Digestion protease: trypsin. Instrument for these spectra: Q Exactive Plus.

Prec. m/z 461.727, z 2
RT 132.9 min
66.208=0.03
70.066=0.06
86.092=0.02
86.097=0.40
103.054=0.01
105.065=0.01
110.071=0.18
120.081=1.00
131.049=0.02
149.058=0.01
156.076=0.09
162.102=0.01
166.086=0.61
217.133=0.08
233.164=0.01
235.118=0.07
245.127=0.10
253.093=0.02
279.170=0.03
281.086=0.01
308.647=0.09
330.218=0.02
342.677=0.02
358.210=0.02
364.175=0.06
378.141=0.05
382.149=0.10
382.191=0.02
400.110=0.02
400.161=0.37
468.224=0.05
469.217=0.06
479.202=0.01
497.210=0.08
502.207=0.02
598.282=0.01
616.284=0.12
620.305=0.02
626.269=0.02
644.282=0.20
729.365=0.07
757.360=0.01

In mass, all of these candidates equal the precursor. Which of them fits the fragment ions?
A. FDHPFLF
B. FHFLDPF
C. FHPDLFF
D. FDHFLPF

A

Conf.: probable
Peak annotations:
120.081: immonium F
166.086: y(1)
86.097: immonium L/I
400.161: b(3)
644.282: b(5)
110.071: immonium H
616.284: a(5)
245.127: PF internal
382.149: b(3)-H2O
497.210: b(4)
217.133: PF-CO internal
235.118: HP internal
469.217: a(4)
70.066: immonium P
279.170: y(2)
358.210: PFL internal
626.269: b(5)-H2O
253.093: DH internal
757.360: b(6)
479.202: b(4)-H2O